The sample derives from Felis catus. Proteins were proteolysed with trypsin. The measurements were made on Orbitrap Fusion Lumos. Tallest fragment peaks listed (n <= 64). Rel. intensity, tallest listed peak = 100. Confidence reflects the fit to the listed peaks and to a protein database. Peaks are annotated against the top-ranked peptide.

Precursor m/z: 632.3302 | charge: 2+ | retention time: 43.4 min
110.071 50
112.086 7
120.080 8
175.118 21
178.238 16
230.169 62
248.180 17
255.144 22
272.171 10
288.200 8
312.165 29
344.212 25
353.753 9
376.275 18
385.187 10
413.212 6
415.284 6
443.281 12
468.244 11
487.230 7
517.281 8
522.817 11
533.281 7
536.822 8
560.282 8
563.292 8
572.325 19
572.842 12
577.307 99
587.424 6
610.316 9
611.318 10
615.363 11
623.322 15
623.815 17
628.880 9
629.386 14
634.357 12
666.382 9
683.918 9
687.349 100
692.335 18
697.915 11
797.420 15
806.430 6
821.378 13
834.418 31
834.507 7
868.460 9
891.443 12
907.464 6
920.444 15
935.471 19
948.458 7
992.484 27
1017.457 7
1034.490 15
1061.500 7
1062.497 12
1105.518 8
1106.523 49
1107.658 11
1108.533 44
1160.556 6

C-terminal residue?
R (arginine).

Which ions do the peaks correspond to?
y1 at 175.118, y2 at 272.171, y5 at 577.307, y6 at 692.335, y7 at 821.378, y8 at 920.444, b1 at 344.212, b2 at 443.281, b3 at 572.325, b4 at 687.349, b5 at 834.418, b6 at 935.471, b7 at 992.484, y2-NH3 at 255.144, y3-NH3 at 312.165, y4-NH3 at 413.212, y5-NH3 at 560.282, a2 at 415.284, a6 at 907.464, p-H2O++ at 623.322, p-NH3++ at 623.815, immonium R-NH3 at 112.086, immonium F at 120.080, tag ion at 230.169

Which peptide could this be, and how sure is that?
[+229.1629]-NVEDFTGPR
Match probability: 0.99

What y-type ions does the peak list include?
y1, y2, y5, y6, y7 and y8.

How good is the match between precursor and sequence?
The calculated value is m/z 632.3302, and the resulting error is 0.0 ppm.

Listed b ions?
b1, b2, b3, b4, b5, b6 and b7.